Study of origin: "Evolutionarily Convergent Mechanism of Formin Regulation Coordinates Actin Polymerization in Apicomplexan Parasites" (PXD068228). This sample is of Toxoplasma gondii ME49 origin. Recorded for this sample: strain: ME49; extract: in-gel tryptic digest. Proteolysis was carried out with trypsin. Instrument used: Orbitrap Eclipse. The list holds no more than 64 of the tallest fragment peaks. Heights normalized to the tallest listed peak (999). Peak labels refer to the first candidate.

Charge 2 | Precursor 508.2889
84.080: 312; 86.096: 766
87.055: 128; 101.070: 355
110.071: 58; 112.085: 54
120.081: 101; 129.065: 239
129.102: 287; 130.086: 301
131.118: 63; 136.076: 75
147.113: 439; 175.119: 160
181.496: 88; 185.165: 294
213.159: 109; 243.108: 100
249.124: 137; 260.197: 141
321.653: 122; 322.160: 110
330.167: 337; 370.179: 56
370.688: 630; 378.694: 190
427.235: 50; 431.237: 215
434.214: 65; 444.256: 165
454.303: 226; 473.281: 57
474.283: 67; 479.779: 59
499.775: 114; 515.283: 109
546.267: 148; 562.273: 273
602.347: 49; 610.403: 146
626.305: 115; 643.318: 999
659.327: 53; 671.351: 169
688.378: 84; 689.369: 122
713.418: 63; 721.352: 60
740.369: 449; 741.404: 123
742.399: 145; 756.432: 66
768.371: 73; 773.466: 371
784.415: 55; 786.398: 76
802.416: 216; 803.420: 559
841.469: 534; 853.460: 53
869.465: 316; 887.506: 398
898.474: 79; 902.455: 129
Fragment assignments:
ion	m/z
imm K-NH3	84.08
imm L/I	86.10
imm N	87.06
a_2	101.07
imm R-NH3	112.09
b_2	129.07
y_1-H2O	129.10
y_1-NH3	130.09
imm Y	136.08
y_1	147.11
b_3	243.11
y_2	260.20
b_6-NH3^2+	321.65
b_6^2+	330.17
b_7-NH3^2+	370.18
b_7^2+	378.69
int(NYR)	434.21
y_7^2+	444.26
y_4	454.30
y_8^2+	479.78
prec-NH3^2+	499.78
b_5	562.27
y_5	610.40
b_6	659.33
y_6-NH3	756.43
y_6	773.47
a_8	841.47
b_8	869.47
y_7	887.51
Best candidate: GANYRPPIK [0.99]
Modifications: none | Calculated mass: 1014.5611 Da | Matched intensity: 53% | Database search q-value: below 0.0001 | Protein match: Eukaryotic translation initiation factor 3 subunit B (TGME49_222860, A0A125YS99) | Protein positions: 160-168 | Protein's organism: Toxoplasma gondii | Measured neutral mass: 1014.563 Da | Residues whose order the peaks leave open: none